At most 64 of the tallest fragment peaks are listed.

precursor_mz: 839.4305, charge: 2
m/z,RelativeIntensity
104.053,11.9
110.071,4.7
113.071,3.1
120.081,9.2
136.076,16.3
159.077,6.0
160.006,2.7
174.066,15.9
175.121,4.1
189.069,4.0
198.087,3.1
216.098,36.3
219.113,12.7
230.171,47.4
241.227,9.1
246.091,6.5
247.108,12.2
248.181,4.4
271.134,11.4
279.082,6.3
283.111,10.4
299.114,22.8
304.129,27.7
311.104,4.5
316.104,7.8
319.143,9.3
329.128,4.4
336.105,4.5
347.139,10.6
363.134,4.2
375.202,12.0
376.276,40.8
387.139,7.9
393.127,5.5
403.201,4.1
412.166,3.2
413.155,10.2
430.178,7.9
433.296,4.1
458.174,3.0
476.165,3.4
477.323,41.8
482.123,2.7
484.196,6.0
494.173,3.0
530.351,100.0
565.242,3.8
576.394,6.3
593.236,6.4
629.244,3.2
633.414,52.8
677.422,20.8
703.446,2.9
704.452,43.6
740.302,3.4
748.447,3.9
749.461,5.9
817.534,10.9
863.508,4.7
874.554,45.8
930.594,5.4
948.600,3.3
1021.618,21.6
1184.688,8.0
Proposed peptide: TGGMM(ox)YFGLAGVTK(tmt)
Confidence in the match: fair
Other possibilities: TGGM(ox)MYFGLAGVTK(tmt) (speculative)
Precursor neutral mass: 1676.846 Da
Peak assignments (first sequence):
633.414  y4
230.171  intact tag
874.554  y7
704.452  y5
477.323  y2
376.276  y1
216.098  b3
1021.618  y8
136.076  immonium Y
104.053  immonium M
817.534  y6
347.139  b4
283.111  internal M(ox)Y-CO
319.143  a4
120.081  immonium F
1184.688  y9
430.178  b5-CH4SO
246.091  internal GGM
593.236  b6-CH4SO
576.394  y3
279.082  internal MM(ox)
159.077  b2
393.127  internal GGMM(ox)
336.105  internal GMM(ox)
311.104  internal M(ox)Y
329.128  b4-H2O
189.069  internal GM
476.165  b5-H2O
198.087  b3-H2O
458.174  internal M(ox)YF
494.173  b5

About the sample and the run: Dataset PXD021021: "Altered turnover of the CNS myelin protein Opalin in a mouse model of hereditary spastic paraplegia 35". Organism: Mus musculus. Experimental condition: material: brain myelin; mixed conditions: wild type and FA2H knockout at 6, 13 and 17 months. The proteins were cleaved with trypsin. Analysis was carried out on LTQ Orbitrap Velos. Where isotope peaks gave a fragment's charge, it was converted to its singly charged m/z.